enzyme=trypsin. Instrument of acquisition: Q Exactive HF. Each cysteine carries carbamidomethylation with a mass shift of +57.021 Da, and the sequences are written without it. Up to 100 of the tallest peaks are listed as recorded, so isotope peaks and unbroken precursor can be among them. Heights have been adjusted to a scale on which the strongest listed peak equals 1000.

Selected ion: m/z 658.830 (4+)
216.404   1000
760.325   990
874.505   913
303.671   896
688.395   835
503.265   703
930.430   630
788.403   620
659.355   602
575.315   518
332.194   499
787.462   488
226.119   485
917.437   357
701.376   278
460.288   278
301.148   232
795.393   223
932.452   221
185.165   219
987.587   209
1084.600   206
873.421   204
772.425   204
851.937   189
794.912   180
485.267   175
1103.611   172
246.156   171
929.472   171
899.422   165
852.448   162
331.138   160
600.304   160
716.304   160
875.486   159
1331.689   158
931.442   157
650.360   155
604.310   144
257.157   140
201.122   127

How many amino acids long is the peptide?
Length: 25 residues.

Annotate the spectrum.
332.19 [y3 +GQK], 460.29 [y4 +K], 575.32 [y5 +D], 688.40 [y6 +I], 787.46 [y7 +V], 874.51 [y8 +S], 987.59 [y9 +L], 851.94 [y16^2], 485.27 [b5], 600.30 [b6 +D], 760.33 [b7 +C], 873.42 [b8 +L], 930.43 [b9 +G], 1084.60 [y10-18], 794.91 [y15-17^2], 201.12 [int(LS)], 226.12 [int(PQ)]

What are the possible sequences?
AGDKLDCLGPQGNGFDLSVIDKGQK
P(correct): 0.99